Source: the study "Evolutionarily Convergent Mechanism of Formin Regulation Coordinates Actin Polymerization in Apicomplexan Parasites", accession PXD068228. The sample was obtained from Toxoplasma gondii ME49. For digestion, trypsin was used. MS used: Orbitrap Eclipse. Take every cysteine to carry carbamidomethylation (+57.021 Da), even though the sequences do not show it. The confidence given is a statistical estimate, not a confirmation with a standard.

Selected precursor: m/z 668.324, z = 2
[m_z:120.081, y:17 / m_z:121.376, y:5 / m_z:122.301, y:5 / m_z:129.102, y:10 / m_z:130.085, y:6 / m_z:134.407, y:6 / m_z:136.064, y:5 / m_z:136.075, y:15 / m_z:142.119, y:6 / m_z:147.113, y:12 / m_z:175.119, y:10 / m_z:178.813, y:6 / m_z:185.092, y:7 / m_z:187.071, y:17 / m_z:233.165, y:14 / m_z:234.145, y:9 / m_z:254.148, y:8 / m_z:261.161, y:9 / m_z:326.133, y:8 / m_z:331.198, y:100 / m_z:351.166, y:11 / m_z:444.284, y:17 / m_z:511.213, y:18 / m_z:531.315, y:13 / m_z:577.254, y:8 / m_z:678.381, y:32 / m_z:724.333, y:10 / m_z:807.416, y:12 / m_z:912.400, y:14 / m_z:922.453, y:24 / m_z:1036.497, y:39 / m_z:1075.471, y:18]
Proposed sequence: EGLNDEFSLPSK
Estimated confidence: 0.99
Molecular formula: C58H90N14O22; Share of listed intensity explained: 68%; Bonds covered: 10 of 11; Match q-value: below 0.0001; Precursor neutral mass: 1334.633 Da
Fragment assignments: 331.20 y3; 1036.50 y9; 678.38 y6; 922.45 y8; 511.21 b5-H2O; 187.07 b2; 120.08 F immonium; 444.28 y4; 531.32 y5; 807.42 y7; 147.11 y1; 129.10 y1-H2O; 234.15 y2; 185.09 int. PS; 130.09 y1-NH3